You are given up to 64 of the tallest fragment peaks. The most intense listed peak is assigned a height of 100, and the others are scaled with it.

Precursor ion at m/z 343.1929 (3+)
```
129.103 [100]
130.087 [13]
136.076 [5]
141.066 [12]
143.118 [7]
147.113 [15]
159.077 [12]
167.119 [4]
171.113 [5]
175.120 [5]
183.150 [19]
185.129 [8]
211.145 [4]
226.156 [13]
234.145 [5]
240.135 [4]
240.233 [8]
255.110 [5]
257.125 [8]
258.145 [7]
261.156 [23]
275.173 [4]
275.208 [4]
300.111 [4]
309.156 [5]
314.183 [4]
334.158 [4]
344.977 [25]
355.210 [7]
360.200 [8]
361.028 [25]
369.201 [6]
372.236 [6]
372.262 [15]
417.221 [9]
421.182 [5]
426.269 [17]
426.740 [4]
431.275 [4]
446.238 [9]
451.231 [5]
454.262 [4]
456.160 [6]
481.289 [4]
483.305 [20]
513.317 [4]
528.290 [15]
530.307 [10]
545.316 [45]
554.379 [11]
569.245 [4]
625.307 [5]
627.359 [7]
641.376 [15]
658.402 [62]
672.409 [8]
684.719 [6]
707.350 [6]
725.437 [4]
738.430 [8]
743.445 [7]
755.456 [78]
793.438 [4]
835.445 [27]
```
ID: GTNPLNRQK
P(correct): 0.99
PTMs: none
Monoisotopic mass: 1026.5570 Da
Error: -0.2 ppm
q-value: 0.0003
Protein's organism: Homo sapiens
Fragment matches:
129.103	y1-H2O
130.087	y1-NH3
141.066	b2-H2O
147.113	y1
159.077	b2
255.110	b3-H2O
258.145	y2-NH3
275.173	y2
426.740	y7-NH3^2+
431.275	y3
481.289	PLNR internal
528.290	y4-NH3
545.316	y4
641.376	y5-NH3
658.402	y5
738.430	y6-NH3
755.456	y6

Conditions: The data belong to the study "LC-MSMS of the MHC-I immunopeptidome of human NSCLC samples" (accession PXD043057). Organism of origin: Homo sapiens. Sample conditions: material: lung tumor tissue; clinical group: non-small cell lung carcinoma; extract: MHC class I immunoprecipitation (W6/32), eluted peptides. Keep in mind that nobody digested this sample with a protease before measuring it. Measurements were performed with orbitrap as the instrument.